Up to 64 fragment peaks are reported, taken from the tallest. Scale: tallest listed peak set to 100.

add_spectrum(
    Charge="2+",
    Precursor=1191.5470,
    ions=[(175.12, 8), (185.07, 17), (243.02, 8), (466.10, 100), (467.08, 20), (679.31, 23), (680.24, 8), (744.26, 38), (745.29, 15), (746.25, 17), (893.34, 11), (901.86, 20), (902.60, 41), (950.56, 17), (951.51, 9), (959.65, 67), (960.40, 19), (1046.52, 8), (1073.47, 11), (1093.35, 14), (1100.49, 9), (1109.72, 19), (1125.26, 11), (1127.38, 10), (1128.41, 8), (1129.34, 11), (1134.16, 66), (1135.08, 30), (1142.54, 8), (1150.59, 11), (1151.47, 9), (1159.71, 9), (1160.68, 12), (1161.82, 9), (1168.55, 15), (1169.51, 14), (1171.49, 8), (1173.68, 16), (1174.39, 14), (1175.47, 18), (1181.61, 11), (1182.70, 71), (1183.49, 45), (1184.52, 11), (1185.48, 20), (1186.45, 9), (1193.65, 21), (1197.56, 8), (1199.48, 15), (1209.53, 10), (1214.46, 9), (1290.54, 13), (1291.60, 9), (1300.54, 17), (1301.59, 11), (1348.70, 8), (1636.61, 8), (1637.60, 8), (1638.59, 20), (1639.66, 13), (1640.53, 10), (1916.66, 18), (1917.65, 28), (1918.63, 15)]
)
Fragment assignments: none
Candidate peptides: no reliable match
Measured neutral mass: 2381.079 Da

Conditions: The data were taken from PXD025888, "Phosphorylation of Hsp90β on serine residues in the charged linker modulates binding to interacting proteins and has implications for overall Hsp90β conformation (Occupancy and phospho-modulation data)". The sample analysed here came from Homo sapiens. Measured on Orbitrap Fusion. Fragment m/z values are accurate only to about 0.5.